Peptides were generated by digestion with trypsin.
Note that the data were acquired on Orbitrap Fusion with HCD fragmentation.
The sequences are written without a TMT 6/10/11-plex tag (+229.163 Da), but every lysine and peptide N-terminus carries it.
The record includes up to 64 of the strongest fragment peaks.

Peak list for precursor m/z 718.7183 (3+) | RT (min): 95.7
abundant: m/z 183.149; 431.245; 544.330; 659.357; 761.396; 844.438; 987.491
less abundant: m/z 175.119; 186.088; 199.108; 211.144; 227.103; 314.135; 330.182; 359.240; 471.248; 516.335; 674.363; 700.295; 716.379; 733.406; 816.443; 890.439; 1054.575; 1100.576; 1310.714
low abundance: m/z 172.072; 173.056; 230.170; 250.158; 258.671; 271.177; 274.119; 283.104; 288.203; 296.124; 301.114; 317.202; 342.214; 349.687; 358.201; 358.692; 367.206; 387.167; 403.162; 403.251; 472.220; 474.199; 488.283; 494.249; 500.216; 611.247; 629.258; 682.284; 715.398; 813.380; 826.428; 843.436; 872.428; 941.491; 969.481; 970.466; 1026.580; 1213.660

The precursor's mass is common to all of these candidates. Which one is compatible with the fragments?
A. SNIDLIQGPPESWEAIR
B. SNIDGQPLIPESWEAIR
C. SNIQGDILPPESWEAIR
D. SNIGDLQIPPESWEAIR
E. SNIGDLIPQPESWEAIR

B fits best. Matched ions (b and y): 13 for A, 20 for B, 14 for C, 13 for D and 13 for E.

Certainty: 99%
Ions assigned: 173.056 [int(DG)] | 175.119 [y1] | 183.149 [int(PL-CO)] | 186.088 [int(GQ)] | 199.108 [int(PE-CO)] | 211.144 [int(PL)] | 227.103 [int(PE)] | 230.170 [whole tag] | 271.177 [y2-NH3] | 274.119 [int(SW)] | 288.203 [y2] | 296.124 [int(PES-H2O)] | 301.114 [int(DGQ)] | 314.135 [int(PES)] | 317.202 [b1] | 342.214 [y3-NH3] | 359.240 [y3] | 387.167 [int(WEA)] | 403.162 [int(ESW)] | 403.251 [a2] | 431.245 [b2] | 474.199 [int(SWEA)] | 488.283 [y4] | 494.249 [y8++] | 500.216 [int(PESW)] | 516.335 [a3] | 544.330 [b3] | 629.258 [int(PESWE)] | 659.357 [b4] | 674.363 [y5] | 700.295 [int(PESWEA)] | 716.379 [b5] | 761.396 [y6] | 816.443 [a6] | 826.428 [b6-H2O] | 844.438 [b6] | 872.428 [y7-H2O] | 890.439 [y7] | 941.491 [b7] | 969.481 [y8-H2O] | 970.466 [y8-NH3] | 987.491 [y8] | 1026.580 [a8] | 1054.575 [b8] | 1100.576 [y9] | 1213.660 [y10] | 1310.714 [y11]